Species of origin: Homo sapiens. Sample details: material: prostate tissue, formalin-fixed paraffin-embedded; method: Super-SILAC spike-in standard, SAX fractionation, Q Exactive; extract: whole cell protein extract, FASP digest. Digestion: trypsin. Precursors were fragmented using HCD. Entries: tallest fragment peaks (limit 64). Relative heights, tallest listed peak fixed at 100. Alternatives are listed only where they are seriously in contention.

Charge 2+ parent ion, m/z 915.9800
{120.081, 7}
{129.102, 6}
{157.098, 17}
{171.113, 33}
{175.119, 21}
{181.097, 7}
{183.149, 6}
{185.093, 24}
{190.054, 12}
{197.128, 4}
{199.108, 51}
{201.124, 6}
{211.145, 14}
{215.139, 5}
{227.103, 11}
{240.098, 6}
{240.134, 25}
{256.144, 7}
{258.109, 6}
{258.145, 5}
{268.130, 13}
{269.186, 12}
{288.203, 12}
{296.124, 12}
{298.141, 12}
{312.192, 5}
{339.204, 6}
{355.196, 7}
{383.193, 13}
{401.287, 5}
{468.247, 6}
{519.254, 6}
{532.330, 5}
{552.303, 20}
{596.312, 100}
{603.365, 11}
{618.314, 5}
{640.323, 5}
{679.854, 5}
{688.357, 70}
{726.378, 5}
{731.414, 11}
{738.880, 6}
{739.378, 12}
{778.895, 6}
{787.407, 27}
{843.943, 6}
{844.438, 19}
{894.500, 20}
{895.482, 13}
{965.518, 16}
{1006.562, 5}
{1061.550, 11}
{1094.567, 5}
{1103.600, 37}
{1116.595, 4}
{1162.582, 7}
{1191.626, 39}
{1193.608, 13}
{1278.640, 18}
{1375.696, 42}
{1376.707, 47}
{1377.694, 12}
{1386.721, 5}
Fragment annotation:
- y1 +R, 175.119
- y2 +L, 288.203
- y3 +L, 401.287
- y4 +M, 532.330
- y5 +A, 603.365
- y6 +Q, 731.414
- y7 +Y, 894.500
- y8 +A, 965.518
- y9 +E, 1094.567
- y10 +P, 1191.626
- y10^2, 596.312
- y11 +S, 1278.640
- y12 +P, 1375.696
- y12^2, 688.357
- y13^2 +T, 738.880
- y14^2 +P, 787.407
- y15^2 +L, 843.943
- b2 +[Carbamyl]-TL, 258.145
- b3 +P, 355.196
- b6 +TPS, 640.323
- y12-17^2, 679.854
- y14-17^2, 778.895
- b2-18, 240.134
- internal PS-28, 157.098
- internal PT-28, 171.113
- internal PT-18, 181.097
- internal LP-28, 183.149
- internal PS, 185.093
- internal PT, 199.108
- internal LP, 211.145
- internal PE, 227.103
- internal PEA, 298.141
- internal LPT, 312.192
- internal PTPS, 383.193
- y12 M+1, 1376.707
Peptide call: [Carbamyl]-TLPTPSPEAYQAMLLR - 99%
Formula: C81H131N21O25S; Theoretical neutral mass: 1829.9346 Da; Explained intensity: 71%